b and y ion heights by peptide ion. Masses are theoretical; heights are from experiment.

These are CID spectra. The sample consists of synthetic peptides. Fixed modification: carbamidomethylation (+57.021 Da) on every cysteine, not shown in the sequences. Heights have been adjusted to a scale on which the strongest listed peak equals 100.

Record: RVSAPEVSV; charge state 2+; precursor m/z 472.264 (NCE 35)
205.1183 <50> <y_2>
256.1768 <2> <b_2>
304.1867 <7> <y_3>
320.6743 <2> <b_6^2>
343.2088 <11> <b_3>
370.2085 <28> <b_7^2>
413.7245 <97> <b_8^2>
414.2459 <78> <b_4>
433.2293 <3> <y_4>
530.2820 <12> <y_5>
601.3192 <10> <y_6>
640.3413 <18> <b_6>
688.3512 <2> <y_7>
739.4097 <100> <b_7>
826.4418 <20> <b_8>

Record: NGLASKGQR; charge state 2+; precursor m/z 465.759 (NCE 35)
172.0717 <11> <b_2>
175.1190 <6> <y_1>
285.1557 <48> <b_3>
286.1635 <6> <b_6^2>
288.1666 <3> <y_5^2>
303.1775 <3> <y_2>
323.6852 <9> <y_6^2>
356.1928 <9> <b_4>
360.1990 <28> <y_3>
380.2272 <20> <y_7^2>
408.7379 <22> <y_8^2>
443.2249 <9> <b_5>
488.2939 <16> <y_4>
571.3198 <5> <b_6>
575.3260 <50> <y_5>
628.3413 <2> <b_7>
646.3631 <100> <y_6>
756.3999 <3> <b_8>
759.4471 <5> <y_7>

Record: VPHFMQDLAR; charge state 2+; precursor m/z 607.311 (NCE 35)
334.1874 <1> <b_3>
359.2401 <4> <y_3>
509.2504 <100> <y_8^2>
557.7767 <14> <y_9^2>
733.3661 <10> <y_6>
855.3818 <2> <b_7>
880.4346 <10> <y_7>
1017.4935 <3> <y_8>